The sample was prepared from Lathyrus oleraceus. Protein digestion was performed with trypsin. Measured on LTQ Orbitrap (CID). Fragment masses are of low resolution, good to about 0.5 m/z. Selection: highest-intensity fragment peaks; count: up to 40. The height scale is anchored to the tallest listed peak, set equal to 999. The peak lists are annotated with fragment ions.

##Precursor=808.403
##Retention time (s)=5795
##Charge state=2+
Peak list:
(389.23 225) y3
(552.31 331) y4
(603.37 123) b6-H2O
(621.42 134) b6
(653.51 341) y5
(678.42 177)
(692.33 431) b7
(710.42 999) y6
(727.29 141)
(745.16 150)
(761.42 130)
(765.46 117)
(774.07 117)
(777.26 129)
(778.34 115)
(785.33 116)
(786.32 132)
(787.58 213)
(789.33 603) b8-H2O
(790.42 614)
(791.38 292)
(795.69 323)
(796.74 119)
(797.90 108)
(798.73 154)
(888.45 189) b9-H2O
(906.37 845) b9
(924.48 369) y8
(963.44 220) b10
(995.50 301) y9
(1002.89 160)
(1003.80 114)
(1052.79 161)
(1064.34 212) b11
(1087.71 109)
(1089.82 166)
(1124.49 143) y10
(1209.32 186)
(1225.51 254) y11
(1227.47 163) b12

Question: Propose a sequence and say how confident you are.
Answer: GAYVTEADVGTYTIR
Confidence: 99%

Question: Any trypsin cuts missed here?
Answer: Missed sites: 0.

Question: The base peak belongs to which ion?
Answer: Ion: y6. m/z: 710.42. Corresponds to the last 6 residues (GTYTIR), charge 1+.

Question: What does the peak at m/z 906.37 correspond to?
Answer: m/z 906.37 is due to b9, that is, the first 9 residues (GAYVTEADV), charge 1+.